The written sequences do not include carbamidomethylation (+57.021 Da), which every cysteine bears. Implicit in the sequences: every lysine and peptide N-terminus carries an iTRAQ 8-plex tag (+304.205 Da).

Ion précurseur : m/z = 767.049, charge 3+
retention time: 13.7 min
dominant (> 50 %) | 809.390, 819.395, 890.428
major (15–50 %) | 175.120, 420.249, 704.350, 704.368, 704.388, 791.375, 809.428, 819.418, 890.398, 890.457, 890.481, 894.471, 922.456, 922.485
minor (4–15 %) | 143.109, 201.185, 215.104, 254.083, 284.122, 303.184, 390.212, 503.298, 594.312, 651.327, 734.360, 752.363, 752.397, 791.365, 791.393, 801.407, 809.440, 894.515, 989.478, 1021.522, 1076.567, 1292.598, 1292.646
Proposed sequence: DSSGTGLVDSSVAN(+0.98)SNISGAR (0.98)
Modified residues: deamidation on N14
Molecular formula: C85[13C]7H155N28[15N]O39
Explained intensity: 50%
Bonds covered: 11 of 20
From protein: Eukaryotic translation initiation factor 4G (Ahy_B06g085069, A0A444YTF1)
Location: 530-550
Species: Arachis hypogaea
Order not shown by the fragments: D1-S3, V8-V12, S15-N16, S18-A20
Annotated peaks: [(175.120, "y1"), (215.104, "int(VD)"), (390.212, "y4"), (503.298, "y5"), (594.312, "b3"), (651.327, "b4"), (704.368, "y7"), (734.360, "b5-H2O"), (752.363, "b5"), (791.375, "b6-H2O"), (809.390, "b6"), (819.395, "y8"), (890.428, "y9"), (922.485, "b7"), (1292.646, "b11-H2O")]

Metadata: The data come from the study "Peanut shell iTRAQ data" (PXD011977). Source organism: Arachis hypogaea. Conditions of this sample: run type: fraction series; material: shell; extract: high-pH reversed-phase peptide fraction; itraq channels: mixed treatment conditions. Digestion protease: trypsin. For these measurements the instrument was TripleTOF 5600.